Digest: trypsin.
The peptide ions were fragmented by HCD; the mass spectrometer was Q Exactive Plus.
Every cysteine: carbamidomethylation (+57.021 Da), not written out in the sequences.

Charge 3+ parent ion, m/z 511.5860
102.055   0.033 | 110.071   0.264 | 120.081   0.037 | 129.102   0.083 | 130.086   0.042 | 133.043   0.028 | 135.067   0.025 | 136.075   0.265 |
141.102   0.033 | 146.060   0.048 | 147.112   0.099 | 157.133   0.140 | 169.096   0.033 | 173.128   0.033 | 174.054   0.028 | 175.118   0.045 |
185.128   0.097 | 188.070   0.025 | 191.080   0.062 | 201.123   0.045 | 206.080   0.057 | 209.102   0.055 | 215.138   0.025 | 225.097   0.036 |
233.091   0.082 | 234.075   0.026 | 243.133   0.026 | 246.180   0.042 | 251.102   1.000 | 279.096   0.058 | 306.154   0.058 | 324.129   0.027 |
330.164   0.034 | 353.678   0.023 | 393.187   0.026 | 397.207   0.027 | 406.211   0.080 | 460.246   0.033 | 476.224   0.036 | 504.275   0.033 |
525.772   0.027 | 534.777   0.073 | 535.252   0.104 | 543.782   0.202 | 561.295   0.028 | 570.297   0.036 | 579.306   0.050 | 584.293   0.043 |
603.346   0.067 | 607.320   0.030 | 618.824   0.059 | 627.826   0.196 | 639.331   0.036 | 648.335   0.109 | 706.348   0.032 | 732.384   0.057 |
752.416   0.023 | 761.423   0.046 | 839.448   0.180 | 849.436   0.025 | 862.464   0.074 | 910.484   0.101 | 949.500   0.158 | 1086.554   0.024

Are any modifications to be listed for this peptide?
No, none to report.

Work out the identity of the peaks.
147.11 y1
246.18 y2
406.21 y3
535.25 y4
648.34 y5
761.42 y6
862.46 y7
949.50 y8
1086.55 y9
543.78 y9++
579.31 y10++
627.83 y11++
279.10 b2
129.10 y1-H2O
130.09 y1-NH3
534.78 y9-H2O++
570.30 y10-H2O++
618.82 y11-H2O++
251.10 a2
141.10 int PA-CO
169.10 int PA
209.10 int AH
215.14 int TL
225.10 int HS
243.13 int LE
306.15 int PAH
393.19 int PAHS
607.32 int PAHSTL
102.06 immonium E
110.07 immonium H
133.04 immonium C(cam)
136.08 immonium Y

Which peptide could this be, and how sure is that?
DYPAHSTLLECVK (99%)

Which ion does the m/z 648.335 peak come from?
The ion at m/z 648.335 is y5, corresponding to the last 5 residues (LECVK), charge 1+.

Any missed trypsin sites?
No.